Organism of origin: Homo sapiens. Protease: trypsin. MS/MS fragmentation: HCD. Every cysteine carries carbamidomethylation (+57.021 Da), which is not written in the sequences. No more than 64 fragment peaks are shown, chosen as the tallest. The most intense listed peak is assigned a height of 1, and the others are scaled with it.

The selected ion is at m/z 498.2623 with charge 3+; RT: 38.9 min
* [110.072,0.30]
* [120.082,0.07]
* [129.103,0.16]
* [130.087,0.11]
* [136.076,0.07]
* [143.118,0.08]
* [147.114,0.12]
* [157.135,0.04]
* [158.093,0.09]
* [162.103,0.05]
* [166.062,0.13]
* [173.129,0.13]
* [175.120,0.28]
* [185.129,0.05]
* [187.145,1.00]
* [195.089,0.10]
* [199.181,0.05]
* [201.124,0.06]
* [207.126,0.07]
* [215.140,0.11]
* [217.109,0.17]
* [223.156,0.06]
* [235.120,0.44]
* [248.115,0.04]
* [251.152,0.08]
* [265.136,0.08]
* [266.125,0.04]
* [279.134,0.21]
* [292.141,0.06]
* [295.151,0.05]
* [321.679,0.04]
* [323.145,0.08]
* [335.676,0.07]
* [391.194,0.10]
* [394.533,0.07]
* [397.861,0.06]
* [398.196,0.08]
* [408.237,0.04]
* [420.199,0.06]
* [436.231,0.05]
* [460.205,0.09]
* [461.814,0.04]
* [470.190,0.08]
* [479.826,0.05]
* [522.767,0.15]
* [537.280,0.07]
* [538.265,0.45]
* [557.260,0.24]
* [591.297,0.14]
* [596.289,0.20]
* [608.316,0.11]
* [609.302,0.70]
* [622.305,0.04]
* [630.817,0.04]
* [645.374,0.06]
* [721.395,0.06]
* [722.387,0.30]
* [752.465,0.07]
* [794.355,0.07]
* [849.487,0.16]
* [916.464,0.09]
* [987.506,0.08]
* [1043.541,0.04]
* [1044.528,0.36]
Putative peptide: TLPHGAGHLAFSQ(deam)R
Assignment confidence: 0.99
Monoisotopic mass: 1491.7583 Da
Precursor error: +4.6 ppm
Taxon: Homo sapiens
Residues whose order the peaks leave open: T1-L2, G7-H8, S12-Q13
Peak annotations:
* [110.072,0.30] "Imm-H"
* [120.082,0.07] "Imm-F"
* [129.103,0.16] "?"
* [130.087,0.11] "?"
* [136.076,0.07] "?"
* [143.118,0.08] "?"
* [147.114,0.12] "?"
* [157.135,0.04] "LA-28 internal"
* [158.093,0.09] "y1-17"
* [162.103,0.05] "?"
* [166.062,0.13] "?"
* [173.129,0.13] "?"
* [175.120,0.28] "y1"
* [185.129,0.05] "LA internal"
* [187.145,1.00] "a2"
* [195.089,0.10] "HG internal"
* [199.181,0.05] "?"
* [201.124,0.06] "?"
* [207.126,0.07] "PH-28 internal"
* [215.140,0.11] "b2"
* [217.109,0.17] "?"
* [223.156,0.06] "HL-28 internal"
* [235.120,0.44] "PH internal"
* [248.115,0.04] "?"
* [251.152,0.08] "HL internal"
* [265.136,0.08] "?"
* [266.125,0.04] "HGA internal"
* [279.134,0.21] "?"
* [292.141,0.06] "PHG internal"
* [295.151,0.05] "?"
* [321.679,0.04] "?"
* [323.145,0.08] "HGAG internal"
* [335.676,0.07] "?"
* [391.194,0.10] "y3"
* [394.533,0.07] "y11(3+)"
* [397.861,0.06] "?"
* [398.196,0.08] "?"
* [408.237,0.04] "?"
* [420.199,0.06] "PHGAG internal"
* [436.231,0.05] "?"
* [460.205,0.09] "?"
* [461.814,0.04] "?"
* [470.190,0.08] "?"
* [479.826,0.05] "?"
* [522.767,0.15] "y10(2+)"
* [537.280,0.07] "?"
* [538.265,0.45] "y4"
* [557.260,0.24] "PHGAGH internal"
* [591.297,0.14] "y11(2+)"
* [596.289,0.20] "?"
* [608.316,0.11] "?"
* [609.302,0.70] "y5"
* [622.305,0.04] "?"
* [630.817,0.04] "y12-18(2+)"
* [645.374,0.06] "?"
* [721.395,0.06] "?"
* [722.387,0.30] "y6"
* [752.465,0.07] "?"
* [794.355,0.07] "?"
* [849.487,0.16] "?"
* [916.464,0.09] "y8"
* [987.506,0.08] "y9"
* [1043.541,0.04] "?"
* [1044.528,0.36] "y10"